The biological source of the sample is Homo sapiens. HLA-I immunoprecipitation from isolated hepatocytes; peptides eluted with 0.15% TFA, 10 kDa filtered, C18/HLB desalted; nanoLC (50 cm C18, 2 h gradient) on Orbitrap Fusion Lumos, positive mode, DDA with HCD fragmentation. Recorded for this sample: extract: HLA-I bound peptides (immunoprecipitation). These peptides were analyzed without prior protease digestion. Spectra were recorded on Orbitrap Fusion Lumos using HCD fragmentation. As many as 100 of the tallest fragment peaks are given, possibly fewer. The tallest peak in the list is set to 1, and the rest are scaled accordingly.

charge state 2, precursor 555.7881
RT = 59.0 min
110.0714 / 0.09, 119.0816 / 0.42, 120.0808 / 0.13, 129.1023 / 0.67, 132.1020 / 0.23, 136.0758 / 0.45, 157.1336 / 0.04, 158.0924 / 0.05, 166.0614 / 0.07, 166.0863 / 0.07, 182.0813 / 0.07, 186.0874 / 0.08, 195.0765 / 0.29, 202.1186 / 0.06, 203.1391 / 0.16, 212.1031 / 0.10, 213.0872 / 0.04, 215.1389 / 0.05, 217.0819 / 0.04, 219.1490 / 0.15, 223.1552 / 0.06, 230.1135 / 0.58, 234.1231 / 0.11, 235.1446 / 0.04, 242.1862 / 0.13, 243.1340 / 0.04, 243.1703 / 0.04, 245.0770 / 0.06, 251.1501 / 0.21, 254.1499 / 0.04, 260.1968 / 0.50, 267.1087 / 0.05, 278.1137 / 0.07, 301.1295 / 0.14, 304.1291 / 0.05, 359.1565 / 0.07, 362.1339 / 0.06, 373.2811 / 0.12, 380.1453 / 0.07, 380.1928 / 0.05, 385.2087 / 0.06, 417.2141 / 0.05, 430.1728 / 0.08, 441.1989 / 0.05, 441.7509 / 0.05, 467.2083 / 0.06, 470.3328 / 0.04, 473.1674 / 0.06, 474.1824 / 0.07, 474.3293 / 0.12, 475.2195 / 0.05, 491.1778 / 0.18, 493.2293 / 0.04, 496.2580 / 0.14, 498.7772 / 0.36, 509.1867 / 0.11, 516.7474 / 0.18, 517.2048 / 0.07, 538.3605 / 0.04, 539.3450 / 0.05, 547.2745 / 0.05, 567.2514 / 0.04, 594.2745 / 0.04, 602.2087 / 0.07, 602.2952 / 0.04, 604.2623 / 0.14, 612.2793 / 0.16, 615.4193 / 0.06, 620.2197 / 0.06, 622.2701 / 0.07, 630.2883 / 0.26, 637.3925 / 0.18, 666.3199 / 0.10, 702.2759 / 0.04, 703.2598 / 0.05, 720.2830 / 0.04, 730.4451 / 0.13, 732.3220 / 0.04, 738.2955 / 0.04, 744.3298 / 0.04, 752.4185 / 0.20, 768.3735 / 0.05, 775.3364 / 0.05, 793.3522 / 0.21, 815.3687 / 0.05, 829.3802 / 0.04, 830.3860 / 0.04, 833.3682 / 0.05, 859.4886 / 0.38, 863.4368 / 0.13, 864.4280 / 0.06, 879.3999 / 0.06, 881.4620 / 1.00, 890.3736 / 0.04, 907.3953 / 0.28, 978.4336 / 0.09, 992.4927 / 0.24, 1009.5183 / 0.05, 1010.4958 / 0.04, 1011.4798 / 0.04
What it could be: {"TQEDYTLKI": "99%"}
Modifications: none
Molecular formula: C49H79N11O18
Backbone bonds with an ion: 8 of 8
Source protein: Fibrinogen-like protein 1 (FGL1, Q08830)
Species: Homo sapiens
Fragment assignments: y1 132.1020 | y2 260.1968 | y3 373.2811 | y4 474.3293 | y5 637.3925 | y6 752.4185 | y7 881.4620 | y8 1009.5183 | b2 230.1135 | b3 359.1565 | b4 474.1824 | b6 738.2955 | y2-H2O 242.1862 | y2-NH3 243.1703 | y7-NH3 864.4280 | y8-NH3 992.4927 | y8-H2O++ 496.2580 | b2-H2O 212.1031 | b2-NH3 213.0872 | b5-NH3 620.2197 | b6-H2O 720.2830 | b7-H2O 833.3682 | a2 202.1186 | precursor-NH3++ 547.2745 | internal DYT-H2O 362.1339 | internal DYT 380.1453 | internal DYTL 493.2293 | internal EDYT 509.1867 | immonium Y 136.0758